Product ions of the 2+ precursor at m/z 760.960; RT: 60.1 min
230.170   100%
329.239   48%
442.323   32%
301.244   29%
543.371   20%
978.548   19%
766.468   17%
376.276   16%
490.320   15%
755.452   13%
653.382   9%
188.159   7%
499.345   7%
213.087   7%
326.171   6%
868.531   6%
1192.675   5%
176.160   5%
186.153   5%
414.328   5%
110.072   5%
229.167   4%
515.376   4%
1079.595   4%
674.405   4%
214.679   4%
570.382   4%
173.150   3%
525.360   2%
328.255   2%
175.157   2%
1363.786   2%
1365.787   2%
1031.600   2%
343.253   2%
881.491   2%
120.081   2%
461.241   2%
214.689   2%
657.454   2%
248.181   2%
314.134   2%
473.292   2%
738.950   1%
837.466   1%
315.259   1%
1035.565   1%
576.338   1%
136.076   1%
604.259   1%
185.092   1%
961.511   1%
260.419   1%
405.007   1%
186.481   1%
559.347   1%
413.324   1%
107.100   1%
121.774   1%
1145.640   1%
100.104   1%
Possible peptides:
1. [TMT6plex]-VLTPDLYNK[TMT6plex] [very strong]
Mods: a TMT 6/10/11-plex tag on the N-terminus and a TMT 6/10/11-plex tag on K9
Formula: C65[13C]8H119N13[15N]2O19
Calculated monoisotopic mass: 1519.9016 Da
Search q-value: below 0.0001
Organism: Mus musculus
Stretches of unproven order: none
Identified fragments: 136.076 = imm(Y); 185.092 = internal-PD-CO; 213.087 = internal-PD; 230.170 = whole tag; 301.244 = a1; 314.134 = internal-TPD; 326.171 = internal-PDL; 329.239 = b1; 376.276 = y1; 414.328 = a2; 442.323 = b2; 473.292 = y2-NH3; 490.320 = y2; 515.376 = a3; 525.360 = b3-H2O; 543.371 = b3; 653.382 = y3; 755.452 = b5; 766.468 = y4; 868.531 = b6; 881.491 = y5; 961.511 = y6-NH3; 978.548 = y6; 1031.600 = b7; 1079.595 = y7; 1145.640 = b8; 1192.675 = y8

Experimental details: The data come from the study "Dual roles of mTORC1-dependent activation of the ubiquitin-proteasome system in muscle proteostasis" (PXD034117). Sample from Mus musculus. Conditions of this sample: material: skeletal muscle. Digestion enzyme: trypsin. MS/MS acquired on Q Exactive HF.